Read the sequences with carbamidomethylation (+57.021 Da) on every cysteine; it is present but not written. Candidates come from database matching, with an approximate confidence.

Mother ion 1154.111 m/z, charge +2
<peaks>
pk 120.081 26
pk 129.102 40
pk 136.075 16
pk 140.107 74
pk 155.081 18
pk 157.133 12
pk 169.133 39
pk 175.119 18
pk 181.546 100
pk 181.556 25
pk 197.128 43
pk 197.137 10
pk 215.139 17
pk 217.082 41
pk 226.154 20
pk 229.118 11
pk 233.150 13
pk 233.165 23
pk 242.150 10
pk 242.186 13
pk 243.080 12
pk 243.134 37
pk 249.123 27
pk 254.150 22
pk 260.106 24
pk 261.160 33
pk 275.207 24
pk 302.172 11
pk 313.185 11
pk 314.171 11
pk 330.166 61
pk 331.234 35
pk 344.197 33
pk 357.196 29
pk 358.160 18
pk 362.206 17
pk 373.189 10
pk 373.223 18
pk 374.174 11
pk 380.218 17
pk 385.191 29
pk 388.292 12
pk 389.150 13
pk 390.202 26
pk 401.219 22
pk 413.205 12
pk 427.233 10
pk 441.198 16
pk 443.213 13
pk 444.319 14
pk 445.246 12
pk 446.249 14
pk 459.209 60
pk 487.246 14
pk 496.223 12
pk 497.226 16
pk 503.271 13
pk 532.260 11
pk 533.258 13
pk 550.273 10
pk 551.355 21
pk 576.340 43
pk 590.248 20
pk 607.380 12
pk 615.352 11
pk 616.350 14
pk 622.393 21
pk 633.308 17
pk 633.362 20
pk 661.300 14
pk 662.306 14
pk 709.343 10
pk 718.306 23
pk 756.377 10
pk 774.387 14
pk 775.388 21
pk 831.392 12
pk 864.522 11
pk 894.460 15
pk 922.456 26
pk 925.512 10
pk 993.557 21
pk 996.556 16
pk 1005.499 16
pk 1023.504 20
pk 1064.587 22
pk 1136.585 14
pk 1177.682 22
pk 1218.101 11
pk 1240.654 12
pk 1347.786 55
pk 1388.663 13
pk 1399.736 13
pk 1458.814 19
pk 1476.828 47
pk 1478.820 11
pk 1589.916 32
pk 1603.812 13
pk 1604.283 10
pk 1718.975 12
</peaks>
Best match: TDLEMQIEGLK(prop)EELAYLKK, 90%
Calculated monoisotopic mass: 2306.2080 Da; Share of listed intensity explained: 31%; Cleavages seen: 14 of 18; Protein: Keratin, type I cytoskeletal 19 (KRT19, P08727); Position in protein: 198-216; Species: Homo sapiens; Measured neutral mass: 2306.207 Da
Peak identities:
m/z 330.166: b3
m/z 459.209: b4
m/z 1347.786: y11
m/z 1476.828: y12
m/z 217.082: b2
m/z 129.102: y1-18
m/z 1589.916: y13
m/z 275.207: y2
m/z 718.306: b6
m/z 1177.682: y9
m/z 993.557: y8
m/z 551.355: y4
m/z 622.393: y5
m/z 590.248: b5
m/z 1458.814: y12-18
m/z 358.160: DLE internal
m/z 136.075: Imm-Y
m/z 441.198: b4-18
m/z 443.213: K(prop)EE internal
m/z 389.150: EMQ internal
m/z 831.392: b7
m/z 388.292: y3
m/z 864.522: y7
m/z 314.171: ELA internal
m/z 374.174: LEM internal
m/z 302.172: a3
m/z 373.189: MQI internal

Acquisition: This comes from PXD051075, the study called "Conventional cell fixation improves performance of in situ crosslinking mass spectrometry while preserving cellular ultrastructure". Species in the dataset: Escherichia coli and Homo sapiens. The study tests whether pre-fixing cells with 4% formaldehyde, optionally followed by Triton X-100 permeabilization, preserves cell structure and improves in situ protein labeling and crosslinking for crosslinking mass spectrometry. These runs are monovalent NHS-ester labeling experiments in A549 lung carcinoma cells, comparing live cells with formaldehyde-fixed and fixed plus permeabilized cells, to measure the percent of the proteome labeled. Recorded for this sample: strain: A549; material: cells; treatment: 4% formaldehyde fixation; dose: 1 mM labeling reagent; time: 30 min labeling; medium: Ham's F-12K with 10% FBS. Proteins were digested with trypsin. The instrument was Orbitrap Eclipse, and the fragmentation method was HCD.